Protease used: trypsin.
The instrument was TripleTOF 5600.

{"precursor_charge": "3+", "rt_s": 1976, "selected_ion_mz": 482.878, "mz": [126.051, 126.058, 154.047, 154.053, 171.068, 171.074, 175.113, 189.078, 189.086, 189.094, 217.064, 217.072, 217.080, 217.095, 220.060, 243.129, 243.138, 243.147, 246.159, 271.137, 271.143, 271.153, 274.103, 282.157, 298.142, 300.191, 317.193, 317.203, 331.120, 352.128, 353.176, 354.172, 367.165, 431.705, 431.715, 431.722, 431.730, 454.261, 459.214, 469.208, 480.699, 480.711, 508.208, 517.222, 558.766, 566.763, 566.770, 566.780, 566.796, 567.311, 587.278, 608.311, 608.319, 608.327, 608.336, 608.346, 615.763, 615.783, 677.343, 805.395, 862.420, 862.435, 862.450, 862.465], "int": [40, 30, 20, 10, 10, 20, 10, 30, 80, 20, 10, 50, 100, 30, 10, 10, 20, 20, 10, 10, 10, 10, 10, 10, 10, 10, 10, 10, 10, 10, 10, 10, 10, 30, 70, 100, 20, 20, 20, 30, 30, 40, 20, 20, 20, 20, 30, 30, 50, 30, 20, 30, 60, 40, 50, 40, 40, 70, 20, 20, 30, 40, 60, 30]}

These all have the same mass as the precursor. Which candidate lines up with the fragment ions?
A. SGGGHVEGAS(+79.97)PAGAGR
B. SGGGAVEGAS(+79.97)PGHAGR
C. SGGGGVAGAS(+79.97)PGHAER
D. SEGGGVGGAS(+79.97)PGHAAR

It's D: SEGGGVGGAS(+79.97)PGHAAR. The counts of b and y ions that match are 0 for A, 0 for B, 0 for C and 9 for D.

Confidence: 99%
Interpreted peaks:
b2 217.080
a2 189.086
y10-H3PO4++ 431.715
y10++ 480.711
y6 608.327
y14++ 615.763
y10-H3PO4 862.435
b6-H2O 469.208
y14-H3PO4++ 566.780
y4 454.261
y7-H3PO4 677.343
y9-H3PO4 805.395
y2 246.159
b3 274.103
y3 317.193
b4 331.120